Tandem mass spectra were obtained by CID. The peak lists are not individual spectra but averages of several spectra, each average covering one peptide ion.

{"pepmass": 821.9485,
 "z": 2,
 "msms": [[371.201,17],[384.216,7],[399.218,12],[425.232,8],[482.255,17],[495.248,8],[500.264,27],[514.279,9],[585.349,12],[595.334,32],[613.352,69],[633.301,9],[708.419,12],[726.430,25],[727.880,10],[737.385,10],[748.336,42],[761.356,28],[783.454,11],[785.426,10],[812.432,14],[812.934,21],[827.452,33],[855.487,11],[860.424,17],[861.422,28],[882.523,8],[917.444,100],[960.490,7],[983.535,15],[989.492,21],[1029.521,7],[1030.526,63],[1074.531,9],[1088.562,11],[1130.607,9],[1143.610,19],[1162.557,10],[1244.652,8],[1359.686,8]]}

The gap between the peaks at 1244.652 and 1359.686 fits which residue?
It works out to 115.034, which fits aspartate (D) (residue mass 115.027).

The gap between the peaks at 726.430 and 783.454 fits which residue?
The separation is 57.024, consistent with glycine (G) at residue mass 57.021.

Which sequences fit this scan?
AVLDTILGVQDEELK, 0.99

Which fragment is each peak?
399.218: b4
482.255: b5-H2O
500.264: b5
585.349: a6
595.334: b6-H2O
613.352: b6
633.301: y5
708.419: b7-H2O
726.430: b7
727.880: y13-H2O++
761.356: y6
783.454: b8
812.934: precursor-H2O++
860.424: y7
882.523: b9
917.444: y8
1030.526: y9
1143.610: y10
1244.652: y11
1359.686: y12